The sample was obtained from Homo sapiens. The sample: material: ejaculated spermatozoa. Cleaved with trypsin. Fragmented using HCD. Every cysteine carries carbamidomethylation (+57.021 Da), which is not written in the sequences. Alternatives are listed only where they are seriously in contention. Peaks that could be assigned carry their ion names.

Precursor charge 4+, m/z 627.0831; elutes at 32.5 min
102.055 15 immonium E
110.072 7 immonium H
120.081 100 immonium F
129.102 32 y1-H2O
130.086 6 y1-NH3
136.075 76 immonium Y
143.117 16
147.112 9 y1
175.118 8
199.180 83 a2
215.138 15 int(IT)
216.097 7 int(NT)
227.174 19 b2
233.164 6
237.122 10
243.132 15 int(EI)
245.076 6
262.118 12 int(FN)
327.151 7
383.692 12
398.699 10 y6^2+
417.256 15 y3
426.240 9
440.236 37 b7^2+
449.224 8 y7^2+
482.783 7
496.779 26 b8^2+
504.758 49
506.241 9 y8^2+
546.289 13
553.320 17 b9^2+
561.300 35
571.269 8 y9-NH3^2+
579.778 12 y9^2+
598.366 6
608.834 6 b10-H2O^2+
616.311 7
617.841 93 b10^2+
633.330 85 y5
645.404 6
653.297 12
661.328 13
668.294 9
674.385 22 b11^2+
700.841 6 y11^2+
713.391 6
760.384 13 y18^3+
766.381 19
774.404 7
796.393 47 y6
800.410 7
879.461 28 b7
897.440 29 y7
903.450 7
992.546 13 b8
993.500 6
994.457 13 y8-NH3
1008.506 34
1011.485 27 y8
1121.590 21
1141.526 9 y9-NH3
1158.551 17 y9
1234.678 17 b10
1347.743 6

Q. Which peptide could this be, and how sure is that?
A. IITHREEIIEIFNTYSENRK (prob. 0.99)

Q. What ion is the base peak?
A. mz=120.081; ion=immonium F; description=the immonium ion of phenylalanine

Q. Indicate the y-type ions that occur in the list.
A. y1, y3, y5, y6, y7, y8, y9, y11 and y18.

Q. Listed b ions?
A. b2, b7, b8, b9, b10 and b11.

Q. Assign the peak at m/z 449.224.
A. The m/z 449.224 peak is y7^2+, meaning the last 7 residues (TYSENRK), charge 2+.